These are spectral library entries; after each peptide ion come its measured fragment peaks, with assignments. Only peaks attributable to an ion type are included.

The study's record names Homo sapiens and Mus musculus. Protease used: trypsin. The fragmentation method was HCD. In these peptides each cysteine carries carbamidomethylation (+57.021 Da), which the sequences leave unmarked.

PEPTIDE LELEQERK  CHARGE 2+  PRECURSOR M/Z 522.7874
101.071 23 immonium Q
102.055 23 immonium E
129.102 58 y1-H2O
130.086 36 y1-NH3
147.113 48 y1
215.139 100 a2
243.134 71 b2
303.214 11 y2
401.725 33 y6++
432.256 8 y3
457.238 11 y7-H2O++
560.316 37 y4
671.340 7 y5-H2O
689.364 57 y5
802.444 84 y6
913.463 8 y7-H2O
931.478 28 y7
ID confidence: 0.99